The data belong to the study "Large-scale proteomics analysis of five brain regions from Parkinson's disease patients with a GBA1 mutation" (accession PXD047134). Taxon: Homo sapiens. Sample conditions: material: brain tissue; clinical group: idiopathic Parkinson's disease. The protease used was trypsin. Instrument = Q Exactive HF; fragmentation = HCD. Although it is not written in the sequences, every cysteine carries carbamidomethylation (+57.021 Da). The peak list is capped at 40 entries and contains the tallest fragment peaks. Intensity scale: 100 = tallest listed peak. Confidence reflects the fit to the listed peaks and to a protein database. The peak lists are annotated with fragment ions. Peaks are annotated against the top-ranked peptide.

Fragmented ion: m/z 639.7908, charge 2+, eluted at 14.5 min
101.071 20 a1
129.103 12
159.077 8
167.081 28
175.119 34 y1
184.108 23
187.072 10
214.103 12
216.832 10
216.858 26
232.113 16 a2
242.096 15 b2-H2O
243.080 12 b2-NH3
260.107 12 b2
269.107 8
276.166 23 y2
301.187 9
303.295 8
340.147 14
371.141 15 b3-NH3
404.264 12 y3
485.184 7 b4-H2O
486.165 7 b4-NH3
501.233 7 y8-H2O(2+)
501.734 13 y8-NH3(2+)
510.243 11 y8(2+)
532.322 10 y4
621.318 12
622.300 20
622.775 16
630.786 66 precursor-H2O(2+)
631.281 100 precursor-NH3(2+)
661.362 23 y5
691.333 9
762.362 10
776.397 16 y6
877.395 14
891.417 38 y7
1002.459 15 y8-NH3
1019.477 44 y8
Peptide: QMQDDEQKTR
Probability correct: 99%
Close rivals: none close
Modified residues: none
Calculated mass: 1277.5670 Da
Share of listed intensity explained: 68%
Taxon: Homo sapiens
Neutral mass: 1277.567 Da